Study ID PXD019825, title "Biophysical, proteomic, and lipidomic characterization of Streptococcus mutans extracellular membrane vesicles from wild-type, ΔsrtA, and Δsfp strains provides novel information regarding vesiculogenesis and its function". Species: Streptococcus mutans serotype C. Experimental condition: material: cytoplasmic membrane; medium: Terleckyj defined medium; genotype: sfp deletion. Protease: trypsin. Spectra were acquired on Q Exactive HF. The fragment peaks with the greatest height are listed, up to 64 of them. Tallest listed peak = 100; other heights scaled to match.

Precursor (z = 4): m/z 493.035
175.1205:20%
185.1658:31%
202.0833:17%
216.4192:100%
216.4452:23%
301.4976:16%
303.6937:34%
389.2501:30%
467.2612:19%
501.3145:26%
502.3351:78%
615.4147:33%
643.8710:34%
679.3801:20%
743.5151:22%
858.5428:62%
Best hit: KQLNQASNNIDKLLITR
Chance of being right: 0.99
Other possibilities: -
PTMs: none | Share of listed intensity explained: 59% | Bond coverage: 8 of 16 | From protein: DNA recombination protein RmuC (rmuC, A0AAX1K0M4) | Protein positions: 372-388 | Species: Streptococcus mutans | Measured neutral mass: 1968.111 Da | Order not fixed by the main ion series: K1-Q5, S7-I10, I15-T16
Assignments: 175.1205: y1 | 389.2501: y3 | 502.3351: y4 | 615.4147: y5 | 743.5151: y6 | 858.5428: y7 | 643.8710: y11++ | 679.3801: y12++ | 467.2612: b4-NH3 | 202.0833: int. SN